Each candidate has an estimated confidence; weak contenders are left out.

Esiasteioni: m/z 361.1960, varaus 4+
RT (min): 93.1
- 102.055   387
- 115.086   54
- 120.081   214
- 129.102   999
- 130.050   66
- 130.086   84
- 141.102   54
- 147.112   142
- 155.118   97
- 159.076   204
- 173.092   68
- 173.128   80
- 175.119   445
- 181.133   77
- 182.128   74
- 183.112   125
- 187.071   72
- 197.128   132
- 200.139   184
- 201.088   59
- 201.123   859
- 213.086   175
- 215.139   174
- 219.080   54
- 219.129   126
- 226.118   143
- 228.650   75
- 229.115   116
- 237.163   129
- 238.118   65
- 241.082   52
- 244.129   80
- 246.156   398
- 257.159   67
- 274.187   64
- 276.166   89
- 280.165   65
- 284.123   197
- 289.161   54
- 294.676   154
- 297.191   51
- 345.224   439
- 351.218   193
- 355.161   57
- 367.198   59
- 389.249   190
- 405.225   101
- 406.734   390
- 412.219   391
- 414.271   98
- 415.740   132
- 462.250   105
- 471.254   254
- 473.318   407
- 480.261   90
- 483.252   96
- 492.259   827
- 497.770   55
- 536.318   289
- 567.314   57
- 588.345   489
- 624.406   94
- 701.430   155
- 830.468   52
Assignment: KAPDAEELDKVAR 99%
Modified residues: none
Calculated monoisotopic mass: 1440.7573 Da
Precursor error: -1.6 ppm
Matched intensity: 51%
Protein: Carboxypeptidase A4 (CPA4, Q9UI42)
Protein positions: 324-336
Protein's organism: Homo sapiens
Measured neutral mass: 1440.755 Da
Fragment annotation: 588.35 is y5, 175.12 is y1, 345.22 is y3, 473.32 is y4, 246.16 is y2, 412.22 is b4, 406.73 is y7-H2O++, 102.06 is imm E, 471.25 is y8-H2O++, 159.08 is int DA-CO, 284.12 is int APD, 351.22 is y6++, 200.14 is b2, 213.09 is int PD, 701.43 is y6, 294.68 is y5++, 415.74 is y7++, 237.16 is y4++, 183.11 is b2-NH3, 483.25 is b5, 480.26 is y8++, 244.13 is int DK, 228.65 is y4-NH3++, 182.13 is b2-H2O, 187.07 is int DA, 173.09 is int AE-CO, 280.17 is b3-NH3, 201.09 is int AE, 355.16 is int APDA, 830.47 is y7, 297.19 is b3

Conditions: The sample was prepared from Homo sapiens. Sample details: material: cell line; strain: PEO4. Digested with trypsin. Ion dissociation was performed by HCD.